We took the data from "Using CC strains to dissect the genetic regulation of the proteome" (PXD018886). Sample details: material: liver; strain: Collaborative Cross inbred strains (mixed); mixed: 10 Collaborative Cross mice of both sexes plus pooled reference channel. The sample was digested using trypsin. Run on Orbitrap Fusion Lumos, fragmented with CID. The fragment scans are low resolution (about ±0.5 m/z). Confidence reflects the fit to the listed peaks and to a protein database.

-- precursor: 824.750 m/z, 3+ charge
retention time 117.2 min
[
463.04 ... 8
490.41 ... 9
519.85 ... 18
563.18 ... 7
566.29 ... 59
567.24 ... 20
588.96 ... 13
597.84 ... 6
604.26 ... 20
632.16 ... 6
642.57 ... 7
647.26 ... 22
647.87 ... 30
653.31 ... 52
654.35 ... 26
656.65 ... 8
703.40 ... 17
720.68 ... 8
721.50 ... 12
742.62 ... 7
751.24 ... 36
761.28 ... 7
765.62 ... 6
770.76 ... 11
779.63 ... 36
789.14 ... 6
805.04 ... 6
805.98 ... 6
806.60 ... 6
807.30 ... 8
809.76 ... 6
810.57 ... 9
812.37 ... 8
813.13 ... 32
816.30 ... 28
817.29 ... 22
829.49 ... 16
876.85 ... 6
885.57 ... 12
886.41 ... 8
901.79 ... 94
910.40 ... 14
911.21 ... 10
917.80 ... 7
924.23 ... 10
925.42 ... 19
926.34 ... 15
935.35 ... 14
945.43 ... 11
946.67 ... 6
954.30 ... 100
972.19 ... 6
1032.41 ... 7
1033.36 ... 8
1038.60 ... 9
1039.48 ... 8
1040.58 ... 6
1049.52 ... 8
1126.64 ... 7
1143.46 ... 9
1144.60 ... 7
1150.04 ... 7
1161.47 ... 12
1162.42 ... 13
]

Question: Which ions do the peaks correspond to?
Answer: y4+ = 566.29 | y4+ isotope = 567.24 | b9-H2O++ = 597.84 | a3+ = 604.26 | b3+ = 632.16 | y5+ = 653.31 | y5+ isotope = 654.35 | b10++ = 656.65 | y6+ = 816.30 | b14++ = 910.40 | b6+ = 925.42 | b15++ = 954.30 | y8+ = 1032.41 | b7+ = 1038.60 | b7+ isotope = 1039.48 | y9-H2O+ = 1143.46 | y9-H2O+ isotope = 1144.60 | y9+ = 1161.47

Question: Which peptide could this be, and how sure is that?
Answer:
- [TMT6plex]-LC[Carbamidomethyl]EPPVLSSVEDTYSPFFR 99%

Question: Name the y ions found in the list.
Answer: y4, y5, y6, y8 and y9.

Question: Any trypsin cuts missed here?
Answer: None.